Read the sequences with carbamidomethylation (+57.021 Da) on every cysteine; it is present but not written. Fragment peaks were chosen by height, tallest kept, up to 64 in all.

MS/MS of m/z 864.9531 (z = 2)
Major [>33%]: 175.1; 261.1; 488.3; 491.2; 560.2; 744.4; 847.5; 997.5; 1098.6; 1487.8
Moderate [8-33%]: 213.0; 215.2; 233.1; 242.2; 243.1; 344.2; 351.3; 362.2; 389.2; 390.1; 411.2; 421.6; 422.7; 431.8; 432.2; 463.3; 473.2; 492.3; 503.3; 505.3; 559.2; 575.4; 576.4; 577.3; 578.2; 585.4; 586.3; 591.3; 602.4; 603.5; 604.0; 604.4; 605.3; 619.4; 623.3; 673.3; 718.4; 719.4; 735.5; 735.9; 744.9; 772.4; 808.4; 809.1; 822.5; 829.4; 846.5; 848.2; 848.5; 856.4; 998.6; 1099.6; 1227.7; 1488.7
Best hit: IKPYETPLNAPQSDR (99%)
Modified residues: none; Precursor mass error: +4.3 ppm; Intensity explained: 39%; Bond coverage: 10 of 14; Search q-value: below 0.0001; Protein match: Uncharacterized protein (Nmar_1355, A9A2L2); Residues: 48-62; Taxon: Nitrosopumilus maritimus; Measured neutral mass: 1727.892 Da
Peak identities: 175.1 -> y1; 242.2 -> b2; 505.3 -> y4; 585.4 -> y5-17; 602.4 -> y5; 603.5 -> a5; 673.3 -> y6; 744.4 -> y13^2; 808.4 -> y14^2; 829.4 -> b7; 997.5 -> y9; 998.6 -> y9 iso1; 1098.6 -> y10; 1099.6 -> y10 iso1; 1227.7 -> y11; 1487.8 -> y13; 1488.7 -> y13 iso1

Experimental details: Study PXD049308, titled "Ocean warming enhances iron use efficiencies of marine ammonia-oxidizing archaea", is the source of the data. The sample under study is from Nitrosopumilus maritimus SCM1. Recorded for this sample: strain: SCM1; material: whole cells; medium: trace metal clean medium with 1 mM ammonia. Peptides were generated by digestion with trypsin. MS instrument: Orbitrap Fusion. Low-resolution MS/MS; allow 0.5 m/z on fragment masses.